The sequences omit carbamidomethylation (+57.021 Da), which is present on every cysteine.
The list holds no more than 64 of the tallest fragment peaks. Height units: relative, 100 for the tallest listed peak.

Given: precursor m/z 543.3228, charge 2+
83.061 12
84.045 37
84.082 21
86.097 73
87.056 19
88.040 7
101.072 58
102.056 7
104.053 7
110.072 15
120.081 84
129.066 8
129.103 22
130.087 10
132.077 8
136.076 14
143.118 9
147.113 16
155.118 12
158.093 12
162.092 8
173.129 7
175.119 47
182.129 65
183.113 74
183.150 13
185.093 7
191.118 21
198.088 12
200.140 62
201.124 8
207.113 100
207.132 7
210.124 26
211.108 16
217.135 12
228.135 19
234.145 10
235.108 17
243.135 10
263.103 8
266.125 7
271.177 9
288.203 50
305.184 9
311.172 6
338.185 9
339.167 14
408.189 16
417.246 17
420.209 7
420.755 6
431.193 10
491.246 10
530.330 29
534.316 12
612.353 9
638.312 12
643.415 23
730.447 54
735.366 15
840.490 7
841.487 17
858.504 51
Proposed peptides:
1. QVQSLLELR, 99%
Modifications: none
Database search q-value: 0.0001
Protein match: 1-phosphatidylinositol 4,5-bisphosphate phosphodiesterase beta-3 (PLCB3, Q01970)
Organism: Homo sapiens
Observed mass: 1084.631 Da
Order not fixed by the main ion series: Q1-V2
Annotation:
175.119 → y1
288.203 → y2
417.246 → y3
530.330 → y4
643.415 → y5
730.447 → y6
858.504 → y7
228.135 → b2
158.093 → y1-NH3
271.177 → y2-NH3
840.490 → y7-H2O
841.487 → y7-NH3
420.755 → y7-H2O^2
210.124 → b2-H2O
211.108 → b2-NH3
338.185 → b3-H2O
339.167 → b3-NH3
101.072 → a1
200.140 → a2
534.316 → p-H2O^2
173.129 → int SL-CO
183.113 → int SL-H2O
201.124 → int SL
243.135 → int LE
84.045 → immonium E-H2O
86.097 → immonium L/I
102.056 → immonium E

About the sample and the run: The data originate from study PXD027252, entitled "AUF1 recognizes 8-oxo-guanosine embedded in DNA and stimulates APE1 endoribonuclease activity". This one is from Homo sapiens. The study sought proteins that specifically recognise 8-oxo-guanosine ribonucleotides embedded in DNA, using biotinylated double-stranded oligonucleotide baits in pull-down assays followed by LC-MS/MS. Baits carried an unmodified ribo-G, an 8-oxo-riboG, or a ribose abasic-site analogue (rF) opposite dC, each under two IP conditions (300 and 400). The proteins were cleaved with trypsin. MS2 spectra: HCD, acquired on Q Exactive.